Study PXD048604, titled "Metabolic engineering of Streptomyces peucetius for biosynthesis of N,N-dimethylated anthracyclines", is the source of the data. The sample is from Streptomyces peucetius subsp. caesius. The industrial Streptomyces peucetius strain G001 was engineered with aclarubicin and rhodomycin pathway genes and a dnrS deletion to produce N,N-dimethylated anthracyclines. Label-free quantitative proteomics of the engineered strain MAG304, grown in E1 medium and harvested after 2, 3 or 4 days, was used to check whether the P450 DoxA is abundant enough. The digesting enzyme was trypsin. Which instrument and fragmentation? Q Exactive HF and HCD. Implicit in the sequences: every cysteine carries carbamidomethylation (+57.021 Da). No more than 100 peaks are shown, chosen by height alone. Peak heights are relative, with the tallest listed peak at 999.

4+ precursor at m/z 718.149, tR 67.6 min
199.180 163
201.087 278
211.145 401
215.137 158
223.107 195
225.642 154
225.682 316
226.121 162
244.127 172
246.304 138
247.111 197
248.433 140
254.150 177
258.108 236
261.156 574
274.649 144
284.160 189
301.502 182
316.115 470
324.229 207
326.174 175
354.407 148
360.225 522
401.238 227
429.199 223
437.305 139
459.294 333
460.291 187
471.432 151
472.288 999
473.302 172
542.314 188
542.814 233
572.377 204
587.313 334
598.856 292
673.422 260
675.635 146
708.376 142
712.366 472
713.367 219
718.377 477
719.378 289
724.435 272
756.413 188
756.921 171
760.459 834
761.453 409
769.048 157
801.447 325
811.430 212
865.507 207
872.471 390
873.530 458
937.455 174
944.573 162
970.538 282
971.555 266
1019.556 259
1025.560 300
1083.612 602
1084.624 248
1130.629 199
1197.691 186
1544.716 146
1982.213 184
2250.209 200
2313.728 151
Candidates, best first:
#1 VM[Oxidation]QSGKPLLIIAEDVEGEALSTLVVNK	99%
Formula: C126H217N31O42S
Backbone bonds with an ion: 14 of 26
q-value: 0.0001
Protein: Chaperonin GroEL (groL, A0ABY6I7C9)
Organism: Streptomyces peucetius
Fragment annotation: 760.459 y7, 1083.612 b10, 261.156 y2, 360.225 y3, 316.115 internal AED, 873.530 y8, 459.294 y4, 598.856 b11++, 970.538 b9, 673.422 y6, 1084.624 b10 iso1, 258.108 internal GEA, 542.814 b10++ iso1, 401.238 internal STLV, 429.199 internal IAED, 324.229 internal PLL, 572.377 y5, 1130.629 y11, 247.111 b2, 756.413 b14++, 542.314 b10++, 244.127 y2-NH3, 756.921 b14++ iso1, 944.573 y9